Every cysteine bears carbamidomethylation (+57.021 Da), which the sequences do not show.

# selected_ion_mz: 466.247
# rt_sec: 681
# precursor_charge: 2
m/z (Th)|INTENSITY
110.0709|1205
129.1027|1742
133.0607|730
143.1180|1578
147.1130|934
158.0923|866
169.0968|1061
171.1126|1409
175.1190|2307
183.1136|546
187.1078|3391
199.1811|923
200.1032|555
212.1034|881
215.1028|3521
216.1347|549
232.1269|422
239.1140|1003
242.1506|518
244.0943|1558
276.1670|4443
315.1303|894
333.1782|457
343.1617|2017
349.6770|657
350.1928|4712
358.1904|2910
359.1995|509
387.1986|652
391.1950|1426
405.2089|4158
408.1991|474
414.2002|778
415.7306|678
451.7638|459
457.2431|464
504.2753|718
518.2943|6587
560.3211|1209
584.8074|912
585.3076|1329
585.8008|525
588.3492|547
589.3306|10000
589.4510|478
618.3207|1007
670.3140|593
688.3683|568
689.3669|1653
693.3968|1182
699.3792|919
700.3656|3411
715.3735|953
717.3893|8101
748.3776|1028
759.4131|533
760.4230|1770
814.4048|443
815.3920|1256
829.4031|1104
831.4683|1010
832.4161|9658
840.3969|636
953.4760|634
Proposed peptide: VDQALETR
Posterior probability: 0.99
Explained intensity: 65%
Cleavages seen: 7 of 7
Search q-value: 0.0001
Protein: Integrin alpha-7 (Itga7, Q61738)
Species: Mus musculus
Order taken from the database: none
Marked peaks: 158.0923: y1-NH3 | 175.1190: y1 | 187.1078: a2 | 200.1032: QA internal | 215.1028: b2 | 244.0943: DQ internal | 276.1670: y2 | 315.1303: DQA internal | 343.1617: b3 | 350.1928: y6-H2O^2 | 359.1995: y6^2 | 387.1986: y3-H2O | 405.2089: y3 | 408.1991: y7-NH3^2 | 414.2002: b4 | 457.2431: prec-H2O^2 | 518.2943: y4 | 589.3306: y5 | 699.3792: y6-H2O | 700.3656: y6-NH3 | 717.3893: y6 | 814.4048: y7-H2O | 815.3920: y7-NH3 | 832.4161: y7
Apparently also in the isolation window: ESPNITDR [z=2] - 391.1950: y3 | 504.2753: y4 | 618.3207: y5 | 715.3735: y6

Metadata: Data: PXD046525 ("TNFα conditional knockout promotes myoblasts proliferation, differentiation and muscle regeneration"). Organism(s): Mus musculus. The proteins had been digested by trypsin. MS2 spectra: HCD, acquired on Orbitrap Exploris 480.